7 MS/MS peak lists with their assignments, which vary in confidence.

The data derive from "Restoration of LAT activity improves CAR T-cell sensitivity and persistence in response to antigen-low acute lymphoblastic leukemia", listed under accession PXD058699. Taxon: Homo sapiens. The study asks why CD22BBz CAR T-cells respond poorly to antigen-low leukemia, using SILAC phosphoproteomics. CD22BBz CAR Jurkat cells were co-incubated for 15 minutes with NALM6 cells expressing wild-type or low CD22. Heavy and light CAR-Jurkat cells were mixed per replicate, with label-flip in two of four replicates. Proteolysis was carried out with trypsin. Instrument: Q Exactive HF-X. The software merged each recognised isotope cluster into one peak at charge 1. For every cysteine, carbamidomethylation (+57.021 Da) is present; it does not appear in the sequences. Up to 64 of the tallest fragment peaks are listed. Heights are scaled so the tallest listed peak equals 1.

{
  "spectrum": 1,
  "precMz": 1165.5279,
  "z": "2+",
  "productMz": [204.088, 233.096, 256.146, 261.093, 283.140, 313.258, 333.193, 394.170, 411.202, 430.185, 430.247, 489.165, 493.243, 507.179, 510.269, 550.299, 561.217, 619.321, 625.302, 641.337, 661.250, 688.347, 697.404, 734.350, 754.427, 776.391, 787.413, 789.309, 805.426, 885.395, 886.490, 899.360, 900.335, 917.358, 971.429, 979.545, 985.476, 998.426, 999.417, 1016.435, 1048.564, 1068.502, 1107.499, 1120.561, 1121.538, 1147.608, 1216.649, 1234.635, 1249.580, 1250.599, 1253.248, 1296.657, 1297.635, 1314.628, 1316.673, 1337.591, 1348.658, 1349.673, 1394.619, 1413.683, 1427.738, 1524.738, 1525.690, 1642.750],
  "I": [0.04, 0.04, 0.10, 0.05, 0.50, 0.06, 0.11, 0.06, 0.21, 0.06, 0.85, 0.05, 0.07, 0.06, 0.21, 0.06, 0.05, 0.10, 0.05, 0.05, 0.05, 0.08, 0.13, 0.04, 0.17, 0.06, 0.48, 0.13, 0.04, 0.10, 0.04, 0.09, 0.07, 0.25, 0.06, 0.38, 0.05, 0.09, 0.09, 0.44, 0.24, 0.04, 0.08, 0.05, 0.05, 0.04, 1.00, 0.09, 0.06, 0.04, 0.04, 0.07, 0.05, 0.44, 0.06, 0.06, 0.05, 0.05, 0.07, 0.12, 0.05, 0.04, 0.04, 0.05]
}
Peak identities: internal PGQ = 283.140; y2 = 333.193; internal PGQQ = 411.202; y3 = 430.247; b4-H2O = 489.165; b4 = 507.179; internal PGQQV = 510.269; internal PQGPAV = 550.299; b6 = 661.250; y6 = 697.404; y7 = 754.427; b7 = 789.309; b8-H2O = 899.360; b8-NH3 = 900.335; b8 = 917.358; y9 = 979.545; b9-H2O = 998.426; b9-NH3 = 999.417; b9 = 1016.435; y10-H3PO4 = 1048.564; y12-H3PO4 = 1216.649; y12 = 1314.628; y13 = 1413.683; y14-NH3 = 1524.738
Possible identities:
  EFDDPGQQVPAS[+79.9663]PQGPAVPWK [99%]

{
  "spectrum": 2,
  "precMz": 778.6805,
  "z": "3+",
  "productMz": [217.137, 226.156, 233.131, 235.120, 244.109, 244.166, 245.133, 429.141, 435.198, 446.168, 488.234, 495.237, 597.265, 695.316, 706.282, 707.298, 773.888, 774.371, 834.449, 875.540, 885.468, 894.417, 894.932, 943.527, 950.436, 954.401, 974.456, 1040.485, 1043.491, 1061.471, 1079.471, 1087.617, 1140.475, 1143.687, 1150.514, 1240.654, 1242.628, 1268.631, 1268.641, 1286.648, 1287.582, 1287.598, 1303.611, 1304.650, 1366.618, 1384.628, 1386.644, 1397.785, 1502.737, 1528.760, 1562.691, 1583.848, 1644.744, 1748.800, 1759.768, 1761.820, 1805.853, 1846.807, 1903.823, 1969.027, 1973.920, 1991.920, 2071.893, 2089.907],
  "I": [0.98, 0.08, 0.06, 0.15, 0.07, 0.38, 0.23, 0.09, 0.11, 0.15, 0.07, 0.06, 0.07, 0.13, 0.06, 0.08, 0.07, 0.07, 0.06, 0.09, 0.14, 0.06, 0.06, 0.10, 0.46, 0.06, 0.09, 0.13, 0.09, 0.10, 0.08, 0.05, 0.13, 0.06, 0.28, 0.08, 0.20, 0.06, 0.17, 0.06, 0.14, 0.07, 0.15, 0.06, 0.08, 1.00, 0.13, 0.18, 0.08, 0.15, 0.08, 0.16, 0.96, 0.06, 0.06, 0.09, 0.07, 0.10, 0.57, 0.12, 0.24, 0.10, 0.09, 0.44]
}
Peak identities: a2 = 217.137; y2-H2O = 226.156; internal PH = 235.120; internal WG = 244.109; y2 = 244.166; b2 = 245.133; internal PHAE = 435.198; internal WGSD = 446.168; b4 = 488.234; internal PYPH = 495.237; y5 = 597.265; internal PYPHAE = 695.316; y14-H3PO4²⁺ = 773.888; y8 = 950.436; y9-H2O = 1061.471; y9 = 1079.471; y10 = 1150.514; y12-H3PO4 = 1286.648; y11 = 1287.582; y12-H2O = 1366.618; y12 = 1384.628; y14 = 1644.744; y15 = 1759.768; y17-H3PO4 = 1805.853; y16 = 1846.807; y17 = 1903.823; y18-H3PO4 = 1991.920; y18-H2O = 2071.893; y18 = 2089.907
Possible identities:
  MLWGSDPYPHAEPQQATT[+79.9663]PK [70%]
  MLWGSDPYPHAEPQQAT[+79.9663]TPK [25%]
Too few site-determining ions to place the modification firmly.

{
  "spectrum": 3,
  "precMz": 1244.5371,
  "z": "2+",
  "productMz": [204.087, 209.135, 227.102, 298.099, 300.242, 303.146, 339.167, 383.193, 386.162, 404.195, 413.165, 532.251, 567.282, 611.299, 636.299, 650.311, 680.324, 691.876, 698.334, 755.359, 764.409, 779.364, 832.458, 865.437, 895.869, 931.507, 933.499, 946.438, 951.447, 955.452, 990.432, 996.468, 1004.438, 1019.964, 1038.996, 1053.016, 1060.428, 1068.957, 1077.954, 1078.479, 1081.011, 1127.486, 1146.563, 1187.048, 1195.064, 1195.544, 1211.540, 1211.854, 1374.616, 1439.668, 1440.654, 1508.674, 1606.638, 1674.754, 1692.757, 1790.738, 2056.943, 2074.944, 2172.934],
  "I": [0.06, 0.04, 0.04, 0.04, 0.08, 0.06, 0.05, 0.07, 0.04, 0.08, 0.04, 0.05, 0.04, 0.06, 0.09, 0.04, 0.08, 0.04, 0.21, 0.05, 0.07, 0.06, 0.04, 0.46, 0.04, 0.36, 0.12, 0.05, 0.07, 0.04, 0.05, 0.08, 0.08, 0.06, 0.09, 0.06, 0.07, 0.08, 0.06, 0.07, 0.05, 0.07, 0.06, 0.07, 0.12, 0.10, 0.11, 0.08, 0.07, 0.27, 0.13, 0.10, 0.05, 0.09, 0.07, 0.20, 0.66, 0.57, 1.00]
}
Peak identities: y2 = 303.146; internal PPTS = 383.193; y3 = 404.195; y4 = 532.251; b6 = 611.299; b7-H2O = 680.324; b7 = 698.334; y7 = 865.437; y15²⁺ = 895.869; b10-H3PO4 = 951.447; y8 = 996.468; y19-H2O²⁺ = 1077.954; prec-H3PO4²⁺ = 1195.544; y12 = 1439.668; y13-H3PO4 = 1508.674; y13 = 1606.638; y15-H3PO4 = 1692.757; y15 = 1790.738; y19-H3PO4 = 2074.944; y19 = 2172.934
Possible identities:
  LSDPPTSPSS[+79.9663]PSQMMPHVQTHF [85%]
  other [15%]

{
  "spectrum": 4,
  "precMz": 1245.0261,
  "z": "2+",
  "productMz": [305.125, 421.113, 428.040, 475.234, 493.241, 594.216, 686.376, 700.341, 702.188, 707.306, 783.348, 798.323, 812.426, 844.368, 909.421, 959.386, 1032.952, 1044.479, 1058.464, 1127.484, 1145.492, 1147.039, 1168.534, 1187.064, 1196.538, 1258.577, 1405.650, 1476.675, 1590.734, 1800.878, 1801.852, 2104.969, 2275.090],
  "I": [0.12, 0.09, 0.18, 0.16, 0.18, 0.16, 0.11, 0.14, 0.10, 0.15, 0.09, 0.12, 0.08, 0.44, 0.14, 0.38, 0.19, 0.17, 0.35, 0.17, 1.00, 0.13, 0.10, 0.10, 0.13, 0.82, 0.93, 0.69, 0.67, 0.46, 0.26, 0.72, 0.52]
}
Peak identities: y7 = 594.216; y8 = 707.306; y9 = 844.368; y10 = 959.386; y20²⁺ = 1032.952; y11 = 1058.464; y12-H2O = 1127.484; y12 = 1145.492; y13 = 1258.577; y14 = 1405.650; y15 = 1476.675; y16 = 1590.734; y18 = 1800.878
Possible identities:
  GISS[+79.9663]PS[+79.9663]PINAFLSVDHLGGGGESM [60%]
  GIS[+79.9663]S[+79.9663]PSPINAFLSVDHLGGGGESM [25%]
  GIS[+79.9663]SPS[+79.9663]PINAFLSVDHLGGGGESM [10%]
Too few site-determining ions to place the modification firmly.

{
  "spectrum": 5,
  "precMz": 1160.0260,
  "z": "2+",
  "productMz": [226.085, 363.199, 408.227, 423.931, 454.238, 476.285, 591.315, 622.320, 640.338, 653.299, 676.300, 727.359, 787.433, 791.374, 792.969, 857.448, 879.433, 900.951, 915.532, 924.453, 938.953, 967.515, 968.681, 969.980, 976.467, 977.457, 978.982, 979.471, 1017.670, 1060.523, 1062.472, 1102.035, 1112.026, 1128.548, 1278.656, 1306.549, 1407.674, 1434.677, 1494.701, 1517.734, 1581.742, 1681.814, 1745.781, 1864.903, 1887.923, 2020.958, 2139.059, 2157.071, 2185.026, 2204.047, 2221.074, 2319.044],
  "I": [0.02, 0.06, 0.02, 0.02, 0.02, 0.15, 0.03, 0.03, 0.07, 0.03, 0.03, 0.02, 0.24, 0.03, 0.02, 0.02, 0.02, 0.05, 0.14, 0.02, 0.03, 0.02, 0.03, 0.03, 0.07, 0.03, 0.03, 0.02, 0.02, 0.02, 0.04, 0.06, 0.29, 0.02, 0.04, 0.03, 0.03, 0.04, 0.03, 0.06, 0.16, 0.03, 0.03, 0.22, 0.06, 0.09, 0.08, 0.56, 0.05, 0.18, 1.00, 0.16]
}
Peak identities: y3 = 363.199; b5-H3PO4 = 454.238; y4 = 476.285; y5 = 591.315; b7-H3PO4 = 640.338; b8-H3PO4 = 727.359; y7 = 787.433; y14²⁺ = 791.374; y8 = 915.532; y17-NH3²⁺ = 924.453; y18²⁺ = 976.467; y11 = 1278.656; b13-H3PO4 = 1306.549; y12 = 1407.674; y13 = 1494.701; y14 = 1581.742; b17-H3PO4 = 1745.781; y17 = 1864.903; y18-CH4SO = 1887.923; y19-H2O = 2020.958; prec = 2319.044
Possible identities:
  S[+79.9663]ISSPSVSSETM[+15.9949]DKPVDLSTR [65%]
  SIS[+79.9663]SPSVSSETM[+15.9949]DKPVDLSTR [30%]
Too few site-determining ions to place the modification firmly.

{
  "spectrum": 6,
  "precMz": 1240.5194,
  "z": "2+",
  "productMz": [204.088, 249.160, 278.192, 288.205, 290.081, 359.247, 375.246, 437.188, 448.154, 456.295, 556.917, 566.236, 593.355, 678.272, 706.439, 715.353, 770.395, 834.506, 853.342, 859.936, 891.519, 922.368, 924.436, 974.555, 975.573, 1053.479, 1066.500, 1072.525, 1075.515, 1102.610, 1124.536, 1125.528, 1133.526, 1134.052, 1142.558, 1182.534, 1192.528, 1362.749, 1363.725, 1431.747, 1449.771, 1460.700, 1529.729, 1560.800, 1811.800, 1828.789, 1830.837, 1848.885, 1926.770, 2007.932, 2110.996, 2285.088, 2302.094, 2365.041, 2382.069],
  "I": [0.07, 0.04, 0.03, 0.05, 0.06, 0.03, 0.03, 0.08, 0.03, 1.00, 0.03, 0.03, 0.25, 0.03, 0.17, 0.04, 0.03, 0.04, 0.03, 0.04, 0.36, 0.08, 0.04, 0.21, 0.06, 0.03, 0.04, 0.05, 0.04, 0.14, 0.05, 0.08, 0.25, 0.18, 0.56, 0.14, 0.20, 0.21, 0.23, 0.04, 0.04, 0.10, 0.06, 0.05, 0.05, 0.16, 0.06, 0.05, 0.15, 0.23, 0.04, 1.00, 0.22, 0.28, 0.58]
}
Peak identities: a2 = 249.160; y2 = 288.205; b3 = 437.188; internal CEGT = 448.154; y4 = 456.295; b4 = 566.236; y5 = 593.355; y6 = 706.439; y7 = 834.506; b7 = 853.342; y8 = 891.519; b8-H3PO4 = 922.368; y9-H3PO4 = 974.555; y10-H3PO4 = 1102.610; y12 = 1460.700; y13-H3PO4 = 1529.729; b16-H3PO4 = 1926.770
Possible identities:
  YLCEGTES[+79.9663]PYQT[+79.9663]GQLHPAIR [95%]

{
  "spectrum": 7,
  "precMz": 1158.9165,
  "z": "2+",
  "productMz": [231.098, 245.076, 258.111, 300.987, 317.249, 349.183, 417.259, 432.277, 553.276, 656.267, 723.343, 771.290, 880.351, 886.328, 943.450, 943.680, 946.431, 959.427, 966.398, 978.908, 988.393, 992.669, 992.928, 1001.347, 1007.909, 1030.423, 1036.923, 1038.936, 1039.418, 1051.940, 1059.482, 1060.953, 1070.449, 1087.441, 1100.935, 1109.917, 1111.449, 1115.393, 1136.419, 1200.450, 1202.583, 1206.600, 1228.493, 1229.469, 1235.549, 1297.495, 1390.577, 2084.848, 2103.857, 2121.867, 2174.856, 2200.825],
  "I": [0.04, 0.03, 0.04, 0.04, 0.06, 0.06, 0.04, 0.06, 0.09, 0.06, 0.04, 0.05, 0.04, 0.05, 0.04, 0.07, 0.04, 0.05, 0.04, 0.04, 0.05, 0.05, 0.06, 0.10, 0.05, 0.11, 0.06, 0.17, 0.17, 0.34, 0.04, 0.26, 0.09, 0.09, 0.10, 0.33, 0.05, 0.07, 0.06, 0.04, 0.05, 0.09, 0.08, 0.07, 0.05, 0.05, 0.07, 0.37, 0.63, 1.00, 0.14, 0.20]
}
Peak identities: y3 = 349.183; y5 = 553.276; b6 = 656.267; y7-H3PO4 = 723.343; b7 = 771.290; b8 = 886.328; b9 = 1001.347; prec-H3PO4²⁺ = 1109.917; b10 = 1115.393; b11 = 1228.493; b12-H3PO4 = 1297.495; y19-H3PO4 = 2103.857
Possible identities:
  DSTSQHDDDNIS[+79.9663]TTS[+79.9663]GFSSR [55%]
  DSTSQHDDDNIS[+79.9663]TT[+79.9663]SGFSSR [15%]
  DSTSQHDDDNIST[+79.9663]TS[+79.9663]GFSSR [15%]
  DSTSQHDDDNIST[+79.9663]T[+79.9663]SGFSSR [5%]
Too few site-determining ions to place the modification firmly.